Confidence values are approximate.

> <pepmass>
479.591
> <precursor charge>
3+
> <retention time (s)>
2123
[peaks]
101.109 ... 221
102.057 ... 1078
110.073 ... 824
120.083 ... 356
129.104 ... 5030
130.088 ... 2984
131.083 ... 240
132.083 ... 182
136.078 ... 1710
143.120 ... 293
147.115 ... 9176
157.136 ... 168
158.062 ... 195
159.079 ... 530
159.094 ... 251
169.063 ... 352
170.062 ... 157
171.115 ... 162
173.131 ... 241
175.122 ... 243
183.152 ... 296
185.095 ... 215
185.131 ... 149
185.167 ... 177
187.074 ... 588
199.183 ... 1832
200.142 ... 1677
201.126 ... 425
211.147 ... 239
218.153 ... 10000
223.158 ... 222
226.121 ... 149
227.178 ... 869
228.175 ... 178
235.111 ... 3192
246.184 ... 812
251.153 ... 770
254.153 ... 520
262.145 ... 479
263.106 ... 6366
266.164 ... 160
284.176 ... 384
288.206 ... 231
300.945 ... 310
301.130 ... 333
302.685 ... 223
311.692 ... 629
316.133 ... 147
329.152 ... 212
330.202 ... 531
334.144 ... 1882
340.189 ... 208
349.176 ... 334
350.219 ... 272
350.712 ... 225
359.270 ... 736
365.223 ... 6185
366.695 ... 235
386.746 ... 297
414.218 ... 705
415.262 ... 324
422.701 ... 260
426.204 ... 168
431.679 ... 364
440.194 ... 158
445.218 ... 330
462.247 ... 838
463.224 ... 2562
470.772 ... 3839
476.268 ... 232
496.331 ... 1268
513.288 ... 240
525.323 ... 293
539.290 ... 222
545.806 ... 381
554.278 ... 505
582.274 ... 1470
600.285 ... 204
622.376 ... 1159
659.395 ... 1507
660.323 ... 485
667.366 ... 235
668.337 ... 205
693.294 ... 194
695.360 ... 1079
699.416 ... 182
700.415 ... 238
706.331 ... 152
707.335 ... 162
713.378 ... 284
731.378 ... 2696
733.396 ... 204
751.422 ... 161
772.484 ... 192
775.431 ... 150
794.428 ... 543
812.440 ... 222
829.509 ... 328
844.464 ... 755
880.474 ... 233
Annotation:
- y1, 147.115
- y2, 284.176
- y5, 525.323
- y6, 622.376
- y6^2, 311.692
- y7, 751.422
- y10^2, 545.806
- b2, 159.079
- y1-H2O, 129.104
- y1-NH3, 130.088
- y2-H2O, 266.164
- b4-H2O, 329.152
- b5-H2O, 426.204
- b6-H2O, 539.290
- b7-H2O, 668.337
- a2, 131.083
- immonium K, 101.109
- immonium E, 102.057
- immonium H, 110.073
Ranking:
* TGTSPLEEPGALHK (almost certain, 99%)
Mods: none
Molecular formula: C62H101N17O22
Theoretical neutral mass: 1435.7307 Da
Matched intensity: 26%
Cleavages seen: 7 of 13
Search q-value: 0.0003
Likely also present: EGIYHIVK (2+, m/z 479.78): b2 187.074, y2 246.184, y3 359.270, b4 463.224, y4 496.331, b5 600.285, y5 659.395, y6 772.484, b7 812.440, y7 829.509

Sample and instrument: The protease here was trypsin. Measured on Q Exactive HF-X (HCD).